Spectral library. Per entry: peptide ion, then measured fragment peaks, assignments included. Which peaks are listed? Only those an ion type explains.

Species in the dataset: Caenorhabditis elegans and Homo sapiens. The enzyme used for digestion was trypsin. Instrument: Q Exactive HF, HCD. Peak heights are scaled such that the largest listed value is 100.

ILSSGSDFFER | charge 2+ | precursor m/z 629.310
• 102.056 → 6.6 immonium E
• 112.088 → 2.6 immonium R-17
• 120.081 → 11.6 immonium F
• 145.061 → 2.0 internal SG
• 147.076 → 4.6 internal SS-28
• 157.061 → 2.7 internal SS-18
• 158.092 → 2.4 y1-17
• 173.128 → 6.8 internal LS-28
• 175.071 → 4.3 internal SS
• 175.119 → 24.6 y1
• 183.113 → 2.6 internal LS-18
• 199.181 → 100.0 a2
• 201.123 → 9.3 internal LS
• 227.176 → 36.4 b2
• 249.123 → 2.1 internal FE-28
• 263.103 → 1.8 internal DF
• 277.117 → 1.8 internal FE
• 287.134 → 2.6 y2-17
• 296.197 → 2.6 b3-18
• 304.162 → 2.5 y2
• 314.207 → 3.5 b3
• 434.202 → 2.6 y3-17
• 451.230 → 5.0 y3
• 463.707 → 1.8 y8-18(2+)
• 598.300 → 26.0 y4
• 713.327 → 5.8 y5
• 800.365 → 6.0 y6
• 857.380 → 15.7 y7
• 926.410 → 2.5 y8-18
• 944.413 → 19.7 y8
• 1013.436 → 5.8 y9-18
• 1031.443 → 98.3 y9
• 1144.534 → 13.3 y10
Confidence: firm, 99%

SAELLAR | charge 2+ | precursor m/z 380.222
• 60.045 → 11.2 a1
• 84.045 → 9.8 immonium E-18
• 86.097 → 100.0 immonium L/I
• 102.056 → 14.6 immonium E
• 112.087 → 4.1 immonium R-17
• 131.082 → 74.3 a2
• 141.065 → 2.6 b2-18
• 158.092 → 8.5 y1-17
• 159.077 → 41.5 b2
• 175.119 → 43.8 y1
• 229.128 → 7.6 y2-17
• 246.156 → 15.4 y2
• 288.119 → 5.6 b3
• 359.241 → 15.4 y3
• 472.325 → 21.7 y4
• 583.360 → 6.4 y5-18
• 601.368 → 33.5 y5
• 672.401 → 2.5 y6
Confidence: firm, 99%

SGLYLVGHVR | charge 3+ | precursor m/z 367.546
• 86.097 → 100.0 immonium L/I
• 110.072 → 9.8 immonium H
• 112.087 → 3.2 immonium R-17
• 117.066 → 7.3 a2
• 136.076 → 45.2 immonium Y
• 143.118 → 15.5 internal GL-28
• 145.061 → 6.8 b2
• 158.093 → 2.9 y1-17
• 171.113 → 4.5 internal GL
• 175.119 → 22.5 y1
• 185.165 → 5.9 internal LV-28
• 195.089 → 2.3 internal GH
• 206.128 → 2.3 y3(2+)
• 213.159 → 1.8 internal LV
• 234.637 → 3.8 y4(2+)
• 240.135 → 1.9 b3-18
• 249.160 → 23.9 internal LY-28
• 258.146 → 2.9 b3
• 274.188 → 2.0 y2
• 277.155 → 8.3 internal LY
• 284.171 → 5.3 y5(2+)
• 334.178 → 2.2 internal GLY
• 340.715 → 2.5 y6(2+)
• 411.250 → 2.5 y3
• 468.268 → 19.4 y4
• 550.310 → 2.5 y5-17
• 567.337 → 20.6 y5
• 680.422 → 9.2 y6
• 843.493 → 2.2 y7
Confidence: firm, 99%

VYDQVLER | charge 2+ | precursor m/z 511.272
• 72.081 → 89.9 immonium V
• 84.045 → 6.8 immonium E-18
• 86.097 → 74.8 immonium L/I
• 101.072 → 5.8 immonium Q
• 102.055 → 23.6 immonium E
• 136.076 → 100.0 immonium Y
• 175.119 → 52.6 y1
• 235.144 → 59.0 a2
• 263.139 → 11.5 b2
• 304.163 → 13.0 y2
• 313.683 → 6.3 y5-18(2+)
• 343.159 → 7.9 internal DQV
• 417.244 → 15.1 y3
• 516.311 → 22.2 y4
• 627.351 → 10.3 y5-17
• 644.372 → 31.0 y5
• 742.372 → 6.4 y6-17
• 759.402 → 64.2 y6
• 922.466 → 19.3 y7
Confidence: firm, 99%